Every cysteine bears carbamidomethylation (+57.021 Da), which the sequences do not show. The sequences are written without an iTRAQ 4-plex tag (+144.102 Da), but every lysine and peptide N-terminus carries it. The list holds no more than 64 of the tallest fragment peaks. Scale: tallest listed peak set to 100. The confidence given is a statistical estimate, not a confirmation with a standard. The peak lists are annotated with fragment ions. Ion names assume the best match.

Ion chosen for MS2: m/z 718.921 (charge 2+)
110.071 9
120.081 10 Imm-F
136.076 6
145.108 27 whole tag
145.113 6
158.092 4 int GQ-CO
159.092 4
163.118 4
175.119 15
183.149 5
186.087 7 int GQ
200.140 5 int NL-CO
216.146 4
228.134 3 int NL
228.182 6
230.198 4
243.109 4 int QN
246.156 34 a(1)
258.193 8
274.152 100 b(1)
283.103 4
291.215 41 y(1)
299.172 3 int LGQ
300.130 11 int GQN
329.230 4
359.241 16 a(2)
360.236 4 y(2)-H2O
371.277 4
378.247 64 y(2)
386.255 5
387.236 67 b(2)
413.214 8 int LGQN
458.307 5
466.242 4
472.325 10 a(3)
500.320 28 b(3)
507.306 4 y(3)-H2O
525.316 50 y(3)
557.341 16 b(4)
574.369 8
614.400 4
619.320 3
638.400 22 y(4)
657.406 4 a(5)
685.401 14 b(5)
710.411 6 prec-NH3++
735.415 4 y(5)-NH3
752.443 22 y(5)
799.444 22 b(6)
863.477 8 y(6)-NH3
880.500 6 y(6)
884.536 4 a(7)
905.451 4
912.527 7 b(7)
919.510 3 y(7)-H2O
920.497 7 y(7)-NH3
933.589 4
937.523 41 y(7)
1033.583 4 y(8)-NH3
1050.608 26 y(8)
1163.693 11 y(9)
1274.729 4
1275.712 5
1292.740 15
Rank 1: EILGQNLFSK
Estimated confidence: very high, 99%
Formula: C60[13C]6H109N15[15N]2O18; Explained intensity: 83%; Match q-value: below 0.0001; From protein: Protein HTATIP2 (Htatip2, Q9Z2G9); Organism: Mus musculus; Precursor neutral mass: 1435.827 Da; Residues the ladder does not order: none

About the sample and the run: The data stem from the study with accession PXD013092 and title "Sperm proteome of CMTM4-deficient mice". Species sampled: Mus musculus. Recorded for this sample: material: sperm; itraq mix: Cmtm4 knockout and wild type. Protease for the digest: trypsin. Measured on Q Exactive.